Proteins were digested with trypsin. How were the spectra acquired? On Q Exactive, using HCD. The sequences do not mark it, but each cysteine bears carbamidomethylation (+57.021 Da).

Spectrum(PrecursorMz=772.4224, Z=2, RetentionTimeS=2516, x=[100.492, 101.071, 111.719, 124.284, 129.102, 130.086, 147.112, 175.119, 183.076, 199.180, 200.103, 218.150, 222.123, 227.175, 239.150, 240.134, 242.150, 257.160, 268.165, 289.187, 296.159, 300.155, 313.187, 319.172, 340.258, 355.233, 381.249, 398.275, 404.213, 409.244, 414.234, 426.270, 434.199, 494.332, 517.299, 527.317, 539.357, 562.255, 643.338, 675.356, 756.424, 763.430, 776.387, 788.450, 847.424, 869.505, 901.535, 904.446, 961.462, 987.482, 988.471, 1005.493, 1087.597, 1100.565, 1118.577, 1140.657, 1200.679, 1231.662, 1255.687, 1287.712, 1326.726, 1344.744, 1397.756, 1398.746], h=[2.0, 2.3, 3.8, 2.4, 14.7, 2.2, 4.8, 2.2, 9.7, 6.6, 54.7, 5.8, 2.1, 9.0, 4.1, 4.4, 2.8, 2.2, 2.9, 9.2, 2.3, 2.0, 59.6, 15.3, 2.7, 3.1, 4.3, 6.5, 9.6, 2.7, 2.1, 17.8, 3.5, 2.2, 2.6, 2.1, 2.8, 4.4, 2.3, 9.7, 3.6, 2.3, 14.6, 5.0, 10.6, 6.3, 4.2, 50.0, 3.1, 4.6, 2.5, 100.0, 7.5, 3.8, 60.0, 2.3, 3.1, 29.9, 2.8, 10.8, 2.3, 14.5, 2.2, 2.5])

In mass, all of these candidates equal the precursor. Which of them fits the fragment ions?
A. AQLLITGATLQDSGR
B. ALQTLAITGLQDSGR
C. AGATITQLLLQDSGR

A, peptide AQLLITGATLQDSGR.

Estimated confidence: 99%
Annotation:
| m/z | ion |
|---|---|
| 175.119 | y1 |
| 319.172 | y3 |
| 434.199 | y4 |
| 562.255 | y5 |
| 776.387 | y7 |
| 847.424 | y8 |
| 904.446 | y9 |
| 1005.493 | y10 |
| 1118.577 | y11 |
| 1231.662 | y12 |
| 1344.744 | y13 |
| 200.103 | b2 |
| 313.187 | b3 |
| 426.270 | b4 |
| 539.357 | b5 |
| 869.505 | b9 |
| 987.482 | y10-H2O |
| 988.471 | y10-NH3 |
| 1100.565 | y11-H2O |
| 1326.726 | y13-H2O |
| 183.076 | b2-NH3 |
| 296.159 | b3-NH3 |
| 409.244 | b4-NH3 |
| 398.275 | a4 |
| 199.180 | LL-CO internal |
| 227.175 | LL internal |
| 242.150 | QL internal |
| 340.258 | LLI internal |
| 355.233 | QLL internal |
| 414.234 | ATLQ internal |
| 101.071 | imm. Q |